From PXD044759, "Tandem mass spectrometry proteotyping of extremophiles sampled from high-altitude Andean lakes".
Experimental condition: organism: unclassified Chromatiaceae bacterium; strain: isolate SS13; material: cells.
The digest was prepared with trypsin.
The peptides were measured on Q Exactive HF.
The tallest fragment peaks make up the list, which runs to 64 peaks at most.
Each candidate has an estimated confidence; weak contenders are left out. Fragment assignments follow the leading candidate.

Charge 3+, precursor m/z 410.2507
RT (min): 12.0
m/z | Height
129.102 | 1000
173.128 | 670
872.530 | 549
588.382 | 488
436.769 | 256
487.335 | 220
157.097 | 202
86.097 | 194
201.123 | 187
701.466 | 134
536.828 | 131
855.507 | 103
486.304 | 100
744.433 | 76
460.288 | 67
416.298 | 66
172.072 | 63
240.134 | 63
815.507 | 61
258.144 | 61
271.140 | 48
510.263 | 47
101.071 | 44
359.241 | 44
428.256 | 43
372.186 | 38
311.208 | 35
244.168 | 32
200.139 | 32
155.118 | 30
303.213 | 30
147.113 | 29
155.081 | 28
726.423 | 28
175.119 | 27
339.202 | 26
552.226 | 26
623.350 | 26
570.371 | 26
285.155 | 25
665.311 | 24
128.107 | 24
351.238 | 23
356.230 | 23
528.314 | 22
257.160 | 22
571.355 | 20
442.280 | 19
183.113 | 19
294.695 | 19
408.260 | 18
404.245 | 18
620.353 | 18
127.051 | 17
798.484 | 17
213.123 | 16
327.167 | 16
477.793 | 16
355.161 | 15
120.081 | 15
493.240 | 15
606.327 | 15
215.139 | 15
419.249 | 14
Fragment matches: 147.113 -> y1 +K, 303.213 -> y2 +R, 416.298 -> y3 +L, 487.335 -> y4 +A, 244.168 -> y4++, 588.382 -> y5 +T, 294.695 -> y5++, 701.466 -> y6 +I, 351.238 -> y6++, 815.507 -> y7 +N, 408.260 -> y7++, 872.530 -> y8 +G, 436.769 -> y8++, 486.304 -> y9++ +V, 536.828 -> y10++ +T, 157.097 -> b2 +GV, 258.144 -> b3 +T, 200.139 -> y3-NH3++, 570.371 -> y5-H2O, 571.355 -> y5-NH3, 798.484 -> y7-NH3, 855.507 -> y8-NH3, 428.256 -> y8-NH3++, 477.793 -> y9-NH3++, 528.314 -> y10-NH3++, 240.134 -> b3-H2O, 339.202 -> b4-H2O, 510.263 -> b6-H2O, 623.350 -> b7-H2O, 129.102 -> a2, 404.245 -> precursor-H2O+++, 172.072 -> internal-GN, 173.128 -> internal-VT-CO, 183.113 -> internal-VT-H2O, 201.123 -> internal-VT, 215.139 -> internal-IT, 271.140 -> internal-VGN, 285.155 -> internal-GNI, 372.186 -> internal-TVGN, 442.280 -> internal-TALR, 86.097 -> Imm-L/I
Putative peptide: GVTVGNITALRK (confidence 0.99)
Formula: C53H97N17O16; Error: +0.3 ppm; Bond coverage: 10 of 11; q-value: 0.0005; Neutral mass: 1227.730 Da; Stretches of unproven order: G1-V2